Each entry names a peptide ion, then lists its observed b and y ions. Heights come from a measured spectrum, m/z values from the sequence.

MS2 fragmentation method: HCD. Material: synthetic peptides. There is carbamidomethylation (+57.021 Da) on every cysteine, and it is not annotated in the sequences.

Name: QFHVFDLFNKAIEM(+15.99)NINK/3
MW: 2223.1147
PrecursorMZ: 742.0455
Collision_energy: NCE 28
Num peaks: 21
147.1128 72 y1
261.1557 77 y2
413.1932 31 b3
512.2616 27 b4
538.7921 30 y9++
635.3181 26 y5
669.3477 19 y11++
674.3458 32 b11++
725.8898 42 y12++
764.3607 69 y6
783.4033 38 y13++
856.9374 73 y14++
877.4448 78 y7
887.4410 29 b7
906.4717 88 y15++
948.4819 100 y8
975.0011 92 y16++
1034.5094 29 b8
1076.5769 25 y9
1148.5524 21 b9
1190.6198 32 y10

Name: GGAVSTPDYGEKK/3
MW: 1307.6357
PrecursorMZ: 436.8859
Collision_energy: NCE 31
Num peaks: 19
115.0502 9 b2
147.1128 9 y1
186.0873 35 b3
275.2078 12 y2
285.1557 3 b4
312.6712 5 y5++
370.1847 1 y6++
372.1878 1 b5
404.2504 1 y3
418.7111 100 y7++
461.2718 10 y4
469.2349 14 y8++
512.7509 13 y9++
597.8037 1 y11++
624.3351 26 y5
739.3621 16 y6
836.4149 70 y7
937.4625 5 y8
1024.4945 10 y9

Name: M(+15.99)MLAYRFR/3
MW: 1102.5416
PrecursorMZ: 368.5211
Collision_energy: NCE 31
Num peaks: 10
175.1190 26 y1
239.6479 3 y3++
279.0832 1 b2
321.1795 23 y4++
322.1874 20 y2
356.6981 92 y5++
413.2401 100 y6++
478.7604 29 y7++
641.3518 3 y4
712.3889 6 y5

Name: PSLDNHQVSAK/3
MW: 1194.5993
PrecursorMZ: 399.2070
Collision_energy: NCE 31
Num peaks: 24
147.1128 58 y1
185.0921 31 b2
218.1499 26 y2
266.6581 1 y5++
298.1761 2 b3
305.1819 44 y3
332.6561 9 b6++
335.1876 20 y6++
392.2090 27 y7++
396.6854 41 b7++
404.2504 37 y4
413.2031 23 b4
446.2196 11 b8++
449.7225 31 y8++
489.7356 10 b9++
506.2645 37 y9++
527.2460 8 b5
532.3090 32 y5
549.7805 100 y10++
664.3049 17 b6
669.3679 15 y6
783.4108 13 y7
792.3635 2 b7
898.4377 31 y8

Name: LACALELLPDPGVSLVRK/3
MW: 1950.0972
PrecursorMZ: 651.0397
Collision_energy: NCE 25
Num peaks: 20
147.1128 6 y1
185.1284 24 b2
345.1591 42 b3
416.1962 24 b4
428.2742 65 y8++
529.2803 14 b5
534.3140 100 y10++
590.8561 49 y11++
602.3984 7 y5
647.3981 39 y12++
658.3229 22 b6
711.9194 81 y13++
768.4614 62 y14++
771.4069 33 b7
803.9800 40 y15++
855.5411 38 y8
883.9953 53 y16++
884.4910 63 b8
919.5139 16 y17++
1067.6207 35 y10

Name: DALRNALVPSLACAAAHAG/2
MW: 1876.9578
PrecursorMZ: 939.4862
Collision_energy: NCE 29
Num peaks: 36
187.0713 1 b2
284.1353 57 y3
300.1554 1 b3
355.1725 18 y4
426.2096 10 y5
456.2565 5 b4
497.2467 6 y6
519.2905 1 b10++
570.2994 2 b5
575.8326 2 b11++
611.3511 7 b12++
641.3365 3 b6
657.2773 7 y7
691.3665 4 b13++
726.8850 5 b14++
728.3145 7 y8
754.4206 15 b7
762.4036 7 b15++
797.9221 4 b16++
841.3985 3 y9
846.4541 1 y17++
853.4890 100 b8
866.4516 50 b17++
881.9727 17 y18++
901.9702 45 b18++
928.4305 2 y10
1025.4833 41 y11
1037.5739 3 b10
1124.5518 5 y12
1150.6578 7 b11
1221.6949 9 b12
1237.6357 2 y13
1381.7256 2 b13
1452.7628 1 b14
1523.7999 4 b15
1594.8370 5 b16

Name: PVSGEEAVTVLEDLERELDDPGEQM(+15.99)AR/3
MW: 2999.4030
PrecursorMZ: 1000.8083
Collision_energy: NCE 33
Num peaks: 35
175.1190 6 y1
197.1284 49 b2
246.1561 2 y2
284.1605 23 b3
341.1819 6 b4
402.6871 1 y7++
470.2245 17 b5
521.2501 6 y4
574.2560 1 y10++
599.2672 12 b6
670.3043 17 b7
707.3141 1 y6
716.8279 3 y12++
769.3727 8 b8
804.3669 100 y7
837.8912 10 y14++
870.4203 2 b9
895.4047 3 y15++
919.3938 17 y8
927.4600 1 b17++
959.9260 3 y16++
969.4888 2 b10
1016.4680 9 y17++
1041.5155 1 b19++
1066.0022 4 y18++
1099.0289 4 b20++
1116.5261 21 y19++
1166.0603 8 y20++
1201.5789 10 y21++
1266.1001 9 y22++
1276.5474 1 y11
1330.6215 3 y23++
1359.1322 7 y24++
1402.6482 29 y25++
1452.1824 4 y26++

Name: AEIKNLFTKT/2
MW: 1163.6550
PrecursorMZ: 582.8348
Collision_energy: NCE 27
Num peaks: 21
120.0655 6 y1
201.0870 53 b2
248.1605 45 y2
314.1711 12 b3
349.2082 25 y3
426.2529 11 y7++
442.2660 5 b4
459.2582 2 b8++
482.7949 100 y8++
496.2766 21 y4
523.3057 12 b9++
547.3162 10 y9++
556.3090 11 b5
609.3607 8 y5
669.3930 28 b6
723.4036 38 y6
816.4614 48 b7
851.4985 49 y7
917.5091 77 b8
964.5826 33 y8
1045.6040 6 b9

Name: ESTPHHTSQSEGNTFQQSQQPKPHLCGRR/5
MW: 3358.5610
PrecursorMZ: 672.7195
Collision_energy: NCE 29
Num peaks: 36
175.1190 14 y1
217.0819 14 b2
221.1236 8 y5+++
331.1818 6 y5++
374.2101 5 y9+++
448.2376 26 y7++
459.5825 5 y11+++
488.5931 13 y12+++
503.2229 16 b9++
531.2793 18 y13+++
546.7389 12 b10++
560.8115 91 y9++
573.9655 45 y14+++
611.2602 12 b11++
622.9883 48 y15+++
624.8408 26 y10++
656.6709 41 y16+++
694.6852 22 y17+++
696.7924 20 b13++
713.6923 72 y18+++
732.3860 100 y12++
747.3162 31 b14++
747.3248 31 b20+++
756.7065 25 y19+++
785.7172 43 y20+++
790.3478 8 b7
796.4153 86 y13++
860.4446 88 y14++
877.3799 10 b8
884.8797 7 b16++
933.9788 24 y15++
936.7830 7 y24+++
984.5027 8 y16++
1005.4385 8 b9
1070.0349 10 y18++
1221.5131 6 b11